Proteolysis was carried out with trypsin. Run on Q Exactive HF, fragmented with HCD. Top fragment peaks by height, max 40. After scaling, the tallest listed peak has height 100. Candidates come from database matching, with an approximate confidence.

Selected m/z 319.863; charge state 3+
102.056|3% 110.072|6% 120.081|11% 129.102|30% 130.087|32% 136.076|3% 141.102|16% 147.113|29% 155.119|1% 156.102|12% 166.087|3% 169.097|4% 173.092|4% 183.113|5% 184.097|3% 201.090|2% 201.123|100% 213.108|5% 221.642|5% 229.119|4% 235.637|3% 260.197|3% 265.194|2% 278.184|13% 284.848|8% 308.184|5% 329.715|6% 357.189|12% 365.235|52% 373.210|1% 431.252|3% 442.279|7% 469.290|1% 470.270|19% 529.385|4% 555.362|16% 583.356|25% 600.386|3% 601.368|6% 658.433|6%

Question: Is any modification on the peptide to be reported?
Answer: No modifications to list.

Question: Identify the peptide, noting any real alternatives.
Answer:
#1 DIAERLLK, 99%

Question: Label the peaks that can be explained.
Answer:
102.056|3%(imm(E)) 110.072|6%(unknown) 120.081|11%(unknown) 129.102|30%(y1-H2O) 130.087|32%(y1-NH3) 136.076|3%(unknown) 141.102|16%(unknown) 147.113|29%(y1) 155.119|1%(unknown) 156.102|12%(unknown) 166.087|3%(unknown) 169.097|4%(unknown) 173.092|4%(unknown) 183.113|5%(unknown) 184.097|3%(unknown) 201.090|2%(unknown) 201.123|100%(a2) 213.108|5%(unknown) 221.642|5%(unknown) 229.119|4%(b2) 235.637|3%(unknown) 260.197|3%(y2) 265.194|2%(y4^2+) 278.184|13%(unknown) 284.848|8%(unknown) 308.184|5%(unknown) 329.715|6%(y5^2+) 357.189|12%(int. AER) 365.235|52%(y6^2+) 373.210|1%(unknown) 431.252|3%(unknown) 442.279|7%(unknown) 469.290|1%(unknown) 470.270|19%(int. IAER) 529.385|4%(y4) 555.362|16%(unknown) 583.356|25%(unknown) 600.386|3%(unknown) 601.368|6%(unknown) 658.433|6%(y5)

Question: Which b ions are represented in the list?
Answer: b2.

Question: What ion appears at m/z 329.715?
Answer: At m/z 329.715 the ion is y5^2+, which denotes the last 5 residues (ERLLK), charge 2+.

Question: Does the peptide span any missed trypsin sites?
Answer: Cleavage did not occur after R5; the total is 1.